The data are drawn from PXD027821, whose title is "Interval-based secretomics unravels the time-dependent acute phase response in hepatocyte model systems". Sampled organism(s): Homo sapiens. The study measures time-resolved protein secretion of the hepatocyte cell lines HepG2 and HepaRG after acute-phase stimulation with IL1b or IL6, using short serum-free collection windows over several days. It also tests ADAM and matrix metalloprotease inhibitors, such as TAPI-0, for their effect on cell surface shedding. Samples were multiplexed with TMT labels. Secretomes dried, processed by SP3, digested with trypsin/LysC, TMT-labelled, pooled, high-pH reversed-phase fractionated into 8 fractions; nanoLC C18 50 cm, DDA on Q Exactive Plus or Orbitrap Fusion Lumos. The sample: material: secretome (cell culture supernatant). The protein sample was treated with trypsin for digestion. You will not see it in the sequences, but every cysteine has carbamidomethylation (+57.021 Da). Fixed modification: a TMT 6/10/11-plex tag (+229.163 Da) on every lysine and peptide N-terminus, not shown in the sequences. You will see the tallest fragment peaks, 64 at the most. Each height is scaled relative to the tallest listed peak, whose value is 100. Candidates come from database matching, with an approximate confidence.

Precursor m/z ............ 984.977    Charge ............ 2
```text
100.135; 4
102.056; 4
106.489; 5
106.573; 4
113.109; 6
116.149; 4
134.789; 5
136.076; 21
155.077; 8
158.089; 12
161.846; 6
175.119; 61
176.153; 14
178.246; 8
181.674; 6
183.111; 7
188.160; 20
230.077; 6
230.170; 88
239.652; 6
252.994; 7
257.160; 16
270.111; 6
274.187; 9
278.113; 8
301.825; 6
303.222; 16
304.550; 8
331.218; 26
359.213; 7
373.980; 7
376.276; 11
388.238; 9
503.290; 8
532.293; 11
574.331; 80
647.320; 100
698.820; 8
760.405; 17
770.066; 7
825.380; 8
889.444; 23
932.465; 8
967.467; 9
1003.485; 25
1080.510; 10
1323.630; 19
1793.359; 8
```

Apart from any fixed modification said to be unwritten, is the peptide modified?
No reportable modification.

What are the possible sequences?
TGSGDIENYNDATQVR [0.99]

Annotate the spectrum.
102.056: imm E
136.076: imm Y
175.119: y1
230.077: internal-ND
230.170: tag ion
257.160: y2-NH3
274.187: y2
278.113: internal-NY
303.222: a1
331.218: b1
388.238: b2
503.290: y4
532.293: b4
574.331: y5
647.320: b5
760.405: b6
889.444: b7
1003.485: b8
1080.510: y9

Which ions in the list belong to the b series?
b1, b2, b4, b5, b6, b7 and b8.